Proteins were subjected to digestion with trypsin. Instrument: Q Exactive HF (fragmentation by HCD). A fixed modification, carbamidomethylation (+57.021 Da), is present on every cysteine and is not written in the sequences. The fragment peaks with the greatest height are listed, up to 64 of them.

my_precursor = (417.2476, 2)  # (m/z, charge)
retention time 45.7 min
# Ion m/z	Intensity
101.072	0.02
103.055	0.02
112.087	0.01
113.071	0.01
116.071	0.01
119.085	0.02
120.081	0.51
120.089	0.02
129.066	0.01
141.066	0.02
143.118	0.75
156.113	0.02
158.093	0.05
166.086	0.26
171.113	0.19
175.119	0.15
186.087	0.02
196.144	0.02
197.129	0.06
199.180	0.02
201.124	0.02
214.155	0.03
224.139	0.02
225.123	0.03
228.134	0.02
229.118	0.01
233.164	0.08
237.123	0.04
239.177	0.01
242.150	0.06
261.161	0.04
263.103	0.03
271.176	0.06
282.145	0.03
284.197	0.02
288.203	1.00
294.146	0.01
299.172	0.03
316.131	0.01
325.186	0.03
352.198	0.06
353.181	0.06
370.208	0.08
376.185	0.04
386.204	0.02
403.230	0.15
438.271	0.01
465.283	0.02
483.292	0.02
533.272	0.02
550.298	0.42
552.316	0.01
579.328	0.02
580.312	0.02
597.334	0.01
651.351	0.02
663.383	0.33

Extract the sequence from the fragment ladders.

The precursor at m/z 417.2476, charge 2+, has a neutral mass of 832.481 Da.

y series from the C-terminal end, starting value H2O + H+ (19.018):
y1 175.119: +156.101 = R
y2 288.203: +113.084 = L/I
y3 403.230: +115.027 = D
y4 550.298: +147.068 = F
y5 663.383: +113.085 = L/I
From the last y ion to the whole peptide (MH+): 170.10 = possibly A + V, or G + L/I

Beginning at a proton (1.007), read the b ions from the N-terminus:
b2 171.113: +170.106 = possibly A + V, or G + L/I
b3 284.197: +113.084 = L/I

Result: [170.106]LFDLR, incomplete where a mass is shown. Each L may be isoleucine.

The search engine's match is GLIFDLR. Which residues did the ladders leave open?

The gap of 170.106 is GL, calculated 170.106.
Peptide mass: 832.481 Da (calculated).

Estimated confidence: confident
Peak identities: 112.087 (immonium R-NH3); 120.081 (immonium F); 143.118 (a2); 158.093 (y1-NH3); 171.113 (b2); 175.119 (y1); 201.124 (int DL-CO); 229.118 (int DL); 233.164 (int IF-CO); 261.161 (int IF); 263.103 (int FD); 271.176 (y2-NH3); 284.197 (b3); 288.203 (y2); 376.185 (int IFD); 386.204 (y3-NH3); 403.230 (y3); 533.272 (y4-NH3); 550.298 (y4); 663.383 (y5)